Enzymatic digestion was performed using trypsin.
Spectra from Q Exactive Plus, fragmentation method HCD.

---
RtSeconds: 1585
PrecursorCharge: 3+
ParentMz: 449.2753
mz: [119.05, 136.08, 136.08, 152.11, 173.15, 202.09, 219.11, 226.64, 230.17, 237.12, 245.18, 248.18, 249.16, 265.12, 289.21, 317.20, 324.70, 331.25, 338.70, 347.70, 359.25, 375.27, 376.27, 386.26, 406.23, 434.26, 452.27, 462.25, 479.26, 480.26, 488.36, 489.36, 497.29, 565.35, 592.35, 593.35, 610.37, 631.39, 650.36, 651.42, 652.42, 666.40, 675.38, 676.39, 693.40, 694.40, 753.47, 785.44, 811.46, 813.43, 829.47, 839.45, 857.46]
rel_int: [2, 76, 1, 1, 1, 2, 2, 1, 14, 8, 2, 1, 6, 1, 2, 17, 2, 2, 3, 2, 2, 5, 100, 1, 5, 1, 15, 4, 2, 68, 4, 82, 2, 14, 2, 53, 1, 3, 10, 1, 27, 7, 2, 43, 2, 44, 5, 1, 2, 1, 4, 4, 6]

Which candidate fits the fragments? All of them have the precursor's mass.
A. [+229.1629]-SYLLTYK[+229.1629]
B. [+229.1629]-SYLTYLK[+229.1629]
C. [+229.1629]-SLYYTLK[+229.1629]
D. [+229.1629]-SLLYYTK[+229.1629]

Option B.

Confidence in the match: 99%
Fragment ions: 376.27 is y1, 489.36 is y2, 136.08 is imm Y, 480.26 is b2, 593.35 is b3, 694.40 is b4, 676.39 is b4-H2O, 652.42 is y3, 317.20 is b1, 452.27 is a2, 230.17 is whole tag, 565.35 is a3, 237.12 is internal-TY-CO, 666.40 is a4, 857.46 is b5, 753.47 is y4, 839.45 is b5-H2O, 829.47 is a5, 462.25 is b2-H2O, 289.21 is a1, 359.25 is y1-NH3, 245.18 is y2 2+, 265.12 is internal-TY